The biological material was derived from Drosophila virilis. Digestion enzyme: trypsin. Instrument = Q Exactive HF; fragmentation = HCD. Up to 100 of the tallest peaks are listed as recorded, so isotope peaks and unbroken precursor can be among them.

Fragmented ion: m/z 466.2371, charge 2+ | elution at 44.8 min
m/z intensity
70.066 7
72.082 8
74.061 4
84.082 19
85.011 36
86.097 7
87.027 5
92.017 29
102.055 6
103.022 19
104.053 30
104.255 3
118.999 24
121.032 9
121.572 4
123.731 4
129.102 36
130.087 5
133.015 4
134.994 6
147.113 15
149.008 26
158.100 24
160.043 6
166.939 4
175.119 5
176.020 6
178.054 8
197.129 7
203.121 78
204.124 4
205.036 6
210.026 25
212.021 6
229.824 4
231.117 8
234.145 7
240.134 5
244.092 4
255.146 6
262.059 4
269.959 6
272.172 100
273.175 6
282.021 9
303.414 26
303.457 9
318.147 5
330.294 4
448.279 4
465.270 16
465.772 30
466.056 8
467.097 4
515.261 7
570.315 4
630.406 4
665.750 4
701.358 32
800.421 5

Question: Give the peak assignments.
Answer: y1 +R (175.119); y2 +P (272.172); y4 +QD (515.261); y6 +SV (701.358); y7 +V (800.421); b2 +MV (231.117); b3 +S (318.147); y2-NH3 (255.146); a2 (203.121); immonium P (70.066); immonium V (72.082); immonium M (104.053); a2 iso1 (204.124); y2 iso1 (273.175)

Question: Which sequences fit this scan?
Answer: MVSVQDPR, almost certain

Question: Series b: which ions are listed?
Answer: b2 and b3.

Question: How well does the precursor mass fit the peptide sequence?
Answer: Error +0.4 ppm vs. calculated m/z 466.2369.

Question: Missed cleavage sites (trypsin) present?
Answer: Missed cleavages: none.

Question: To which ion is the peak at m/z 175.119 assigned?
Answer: What appears at m/z 175.119 is y1, namely the last residue (R), charge 1+.